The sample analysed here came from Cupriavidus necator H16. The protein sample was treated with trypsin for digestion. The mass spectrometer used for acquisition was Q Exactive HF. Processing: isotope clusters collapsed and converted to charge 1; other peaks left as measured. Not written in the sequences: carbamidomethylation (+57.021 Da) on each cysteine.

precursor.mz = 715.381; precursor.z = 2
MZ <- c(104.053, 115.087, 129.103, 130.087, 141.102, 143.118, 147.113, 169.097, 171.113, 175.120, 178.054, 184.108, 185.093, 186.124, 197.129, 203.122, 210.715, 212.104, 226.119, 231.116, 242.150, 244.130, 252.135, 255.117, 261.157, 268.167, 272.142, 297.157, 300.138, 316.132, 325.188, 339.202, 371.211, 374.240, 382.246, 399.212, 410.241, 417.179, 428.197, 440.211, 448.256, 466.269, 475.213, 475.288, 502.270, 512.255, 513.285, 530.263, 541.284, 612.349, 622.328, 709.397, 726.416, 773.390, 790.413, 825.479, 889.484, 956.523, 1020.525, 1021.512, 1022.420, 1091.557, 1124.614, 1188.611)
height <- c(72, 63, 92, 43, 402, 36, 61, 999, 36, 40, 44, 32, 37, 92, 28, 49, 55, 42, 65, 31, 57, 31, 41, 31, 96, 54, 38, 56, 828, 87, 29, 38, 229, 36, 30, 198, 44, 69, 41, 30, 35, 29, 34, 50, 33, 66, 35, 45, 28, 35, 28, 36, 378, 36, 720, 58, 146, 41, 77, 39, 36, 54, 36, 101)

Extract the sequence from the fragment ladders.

Precursor: m/z 715.381; charge: 2+; neutral mass: 1428.747 Da.

Stepping through the y ions from the C-terminus, beginning from water plus a proton (19.018):
y1 147.113: +128.095 = K
y2 261.157: +114.044 = N
y3 374.240: +113.083 = L/I
y4 475.288: +101.048 = T
y5 622.328: +147.040 = M(+15.99)
y7 790.413: +168.085 = a gap consistent with A + P
y8 889.484: +99.071 = V
y9 1020.525: +131.041 = M
y10 1091.557: +71.032 = A
y11 1188.611: +97.054 = P
Spacing between the final y ion and MH+: 241.14 = a gap consistent with L/I + Q

b ladder from the N-terminus, baseline proton = 1.007:
b(n) 242.150: +241.143 = a gap consistent with L/I + Q
b(n) 339.202: +97.052 = P
b(n) 410.241: +71.039 = A
b(n) 541.284: +131.043 = M

Sequence with mass gaps: <gap 241.143>PAMV<gap 168.085>M(ox)TLNK. Each L may be isoleucine.

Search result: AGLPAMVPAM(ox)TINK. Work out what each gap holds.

Gap 241.143 -> AGL (241.143)
Gap 168.085 -> PA (168.090)
Whole peptide: calculated 1428.747 Da, measured 1428.747.

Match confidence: 99%
Peak labels: int. PAM at 300.138, y7 at 790.413, y7-CH4SO at 726.416, y8 at 889.484, y11 at 1188.611, y2 at 261.157, y1-H2O at 129.103, int. PAM(ox) at 316.132, y9 at 1020.525, Imm-M at 104.053, int. PAM(ox)T at 417.179, y1 at 147.113, y8-CH4SO at 825.479, b3 at 242.150, y10 at 1091.557, int. GLP at 268.167, y4 at 475.288, int. PAM(ox)TI at 530.263, b5 at 410.241, y1-NH3 at 130.087, y9-CH4SO at 956.523, b4 at 339.202, y11-CH4SO at 1124.614, y3 at 374.240, y7-NH3 at 773.390, a6 at 513.285, y2-NH3 at 244.130, a5 at 382.246, b6 at 541.284, y5 at 622.328